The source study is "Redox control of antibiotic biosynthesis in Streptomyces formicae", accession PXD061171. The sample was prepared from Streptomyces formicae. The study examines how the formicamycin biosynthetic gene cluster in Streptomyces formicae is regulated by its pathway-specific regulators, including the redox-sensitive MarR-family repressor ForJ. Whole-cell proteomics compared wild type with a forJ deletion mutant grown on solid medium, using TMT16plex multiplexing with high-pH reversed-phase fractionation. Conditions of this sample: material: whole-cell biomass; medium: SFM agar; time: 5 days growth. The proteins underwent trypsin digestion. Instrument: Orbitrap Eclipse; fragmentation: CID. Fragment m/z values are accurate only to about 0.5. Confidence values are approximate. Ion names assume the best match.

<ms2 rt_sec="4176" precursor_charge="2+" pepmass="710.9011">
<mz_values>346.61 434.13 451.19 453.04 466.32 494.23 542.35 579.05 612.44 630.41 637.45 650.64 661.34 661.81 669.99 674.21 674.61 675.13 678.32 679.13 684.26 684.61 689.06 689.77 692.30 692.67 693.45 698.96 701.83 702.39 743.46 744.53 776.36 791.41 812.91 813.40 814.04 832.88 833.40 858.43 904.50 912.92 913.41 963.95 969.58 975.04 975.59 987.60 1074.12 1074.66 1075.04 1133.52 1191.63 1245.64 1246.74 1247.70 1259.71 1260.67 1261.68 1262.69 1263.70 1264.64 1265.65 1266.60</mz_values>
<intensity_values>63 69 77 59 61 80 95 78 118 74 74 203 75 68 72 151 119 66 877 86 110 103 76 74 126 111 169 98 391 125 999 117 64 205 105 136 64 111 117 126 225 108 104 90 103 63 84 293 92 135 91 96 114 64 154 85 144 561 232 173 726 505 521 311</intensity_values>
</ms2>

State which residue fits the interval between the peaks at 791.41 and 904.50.
For a gap of 113.09, the match is leucine or isoleucine (L/I), with residue mass 113.08.

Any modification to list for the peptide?
Yes, the peptide has a TMTpro tag on the N-terminus.

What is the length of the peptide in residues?
It contains 9 residues.

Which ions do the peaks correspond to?
630.41 = y5, 743.46 = y6 +L, 858.43 = y7 +D, 987.60 = y8 +E, 494.23 = y8++, 434.13 = b1 +(tmtpro)-E, 678.32 = b3 +ED, 791.41 = b4 +L, 904.50 = b5 +L, 1133.52 = b7 +TQ, 1246.74 = b8 +I, 969.58 = y8-H2O, 661.34 = b3-NH3, 701.83 = precursor-H2O++, 679.13 = b3 isotope, 744.53 = y6 isotope, 1247.70 = b8 isotope

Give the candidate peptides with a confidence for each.
(tmtpro)-EEDLLTQIR, 0.99

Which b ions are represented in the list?
b1, b3, b4, b5, b7 and b8.